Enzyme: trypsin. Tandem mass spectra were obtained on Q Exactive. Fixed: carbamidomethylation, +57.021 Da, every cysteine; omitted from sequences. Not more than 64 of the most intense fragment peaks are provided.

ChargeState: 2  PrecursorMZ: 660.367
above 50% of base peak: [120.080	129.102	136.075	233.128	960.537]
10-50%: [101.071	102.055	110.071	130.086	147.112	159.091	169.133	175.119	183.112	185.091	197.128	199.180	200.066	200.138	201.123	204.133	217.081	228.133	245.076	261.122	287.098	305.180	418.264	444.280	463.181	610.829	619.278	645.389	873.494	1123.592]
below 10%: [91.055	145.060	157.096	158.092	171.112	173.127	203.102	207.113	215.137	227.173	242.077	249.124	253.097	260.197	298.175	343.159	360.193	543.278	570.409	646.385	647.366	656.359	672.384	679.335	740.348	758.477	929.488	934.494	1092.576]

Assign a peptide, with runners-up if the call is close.
VPYSDINLLTGK
Posterior probability: 99%

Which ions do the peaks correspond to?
{"147.11": "y1", "204.13": "y2", "305.18": "y3", "418.26": "y4", "645.39": "y6", "758.48": "y7", "873.49": "y8", "960.54": "y9", "1123.59": "y10", "610.83": "y11++", "197.13": "b2", "360.19": "b3", "129.10": "y1-H2O", "130.09": "y1-NH3", "169.13": "a2", "343.16": "internal DIN", "463.18": "internal PYSD", "136.08": "immonium Y"}

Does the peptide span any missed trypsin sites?
Count: 0.

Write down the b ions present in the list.
b2 and b3.